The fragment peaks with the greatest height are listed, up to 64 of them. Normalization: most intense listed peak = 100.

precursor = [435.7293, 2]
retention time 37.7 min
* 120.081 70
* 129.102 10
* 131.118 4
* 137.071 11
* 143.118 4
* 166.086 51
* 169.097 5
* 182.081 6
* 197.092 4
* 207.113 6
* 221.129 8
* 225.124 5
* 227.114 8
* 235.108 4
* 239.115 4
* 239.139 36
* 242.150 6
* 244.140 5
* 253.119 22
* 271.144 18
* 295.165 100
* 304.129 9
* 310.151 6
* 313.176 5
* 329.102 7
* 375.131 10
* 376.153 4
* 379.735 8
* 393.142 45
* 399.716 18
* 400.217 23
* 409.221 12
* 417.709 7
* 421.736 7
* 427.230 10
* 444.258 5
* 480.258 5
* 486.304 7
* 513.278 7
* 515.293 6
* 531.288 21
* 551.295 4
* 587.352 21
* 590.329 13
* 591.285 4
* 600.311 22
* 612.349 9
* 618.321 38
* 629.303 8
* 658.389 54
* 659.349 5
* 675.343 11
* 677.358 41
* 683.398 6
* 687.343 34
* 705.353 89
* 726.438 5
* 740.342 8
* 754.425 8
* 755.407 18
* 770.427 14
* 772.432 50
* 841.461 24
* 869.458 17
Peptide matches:
  IQATHVAM, 70%
  something else, 30%
Ions assigned:
- y6+, 629.303
- y7-NH3+, 740.342
- b2+, 242.150
- b2-NH3+, 225.124
- b5+, 551.295

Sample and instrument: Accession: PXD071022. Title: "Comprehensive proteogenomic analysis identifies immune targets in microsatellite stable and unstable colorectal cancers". The sample material stems from Homo sapiens. Keep in mind that nobody digested this sample with a protease before measuring it. Which instrument? Orbitrap Ascend.